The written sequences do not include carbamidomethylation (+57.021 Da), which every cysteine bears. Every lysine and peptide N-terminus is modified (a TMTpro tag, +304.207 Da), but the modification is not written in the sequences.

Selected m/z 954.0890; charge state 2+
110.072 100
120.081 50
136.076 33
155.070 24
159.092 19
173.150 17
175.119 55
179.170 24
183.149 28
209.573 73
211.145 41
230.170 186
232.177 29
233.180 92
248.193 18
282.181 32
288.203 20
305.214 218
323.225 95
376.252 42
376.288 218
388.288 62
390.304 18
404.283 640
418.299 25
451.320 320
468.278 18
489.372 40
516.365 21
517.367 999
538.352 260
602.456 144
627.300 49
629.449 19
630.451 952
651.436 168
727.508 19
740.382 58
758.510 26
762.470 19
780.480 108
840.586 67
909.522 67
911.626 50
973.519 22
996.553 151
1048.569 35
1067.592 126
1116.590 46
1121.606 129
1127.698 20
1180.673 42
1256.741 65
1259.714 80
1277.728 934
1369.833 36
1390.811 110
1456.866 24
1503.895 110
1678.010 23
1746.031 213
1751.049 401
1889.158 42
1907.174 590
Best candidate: VLIPLASEELSK
How sure: 0.99
Modifications: only the fixed ones | Calculated monoisotopic mass: 1906.1636 Da | Precursor mass error: -0.1 ppm | Bonds covered: 11 of 11 | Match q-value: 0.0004 | Source protein: Extended synaptotagmin-2 (ESYT2, A0A9F2WCW8) | Taxon: Python bivittatus
Annotated peaks:
int(IP-CO)	183.149
int(IP)	211.145
int(PLA)	282.181
cleaved tag	305.214
a1	376.288
b1	404.283
y1	451.320
a2	489.372
b2	517.367
y2	538.352
a3	602.456
int(PLASEE)	627.300
b3	630.451
y3	651.436
b4	727.508
y4-H2O	762.470
y4	780.480
b5	840.586
y5	909.522
b6	911.626
y6	996.553
y7	1067.592
b8	1127.698
y8	1180.673
b9	1256.741
y9-H2O	1259.714
y9	1277.728
b10	1369.833
y10	1390.811
b11	1456.866
y11	1503.895
precursor	1907.174

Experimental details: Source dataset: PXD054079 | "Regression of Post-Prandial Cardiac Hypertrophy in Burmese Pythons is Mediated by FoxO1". Sample source (organism): Python bivittatus. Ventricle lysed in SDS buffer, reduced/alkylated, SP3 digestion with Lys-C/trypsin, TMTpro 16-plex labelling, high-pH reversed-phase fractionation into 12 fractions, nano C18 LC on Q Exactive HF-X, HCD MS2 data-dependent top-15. Sample conditions: material: heart ventricle tissue; mixed: pooled feeding timepoints (TMT multiplex). Digest: trypsin. Instrument for these spectra: Q Exactive HF-X. The software merged each recognised isotope cluster into one peak at charge 1.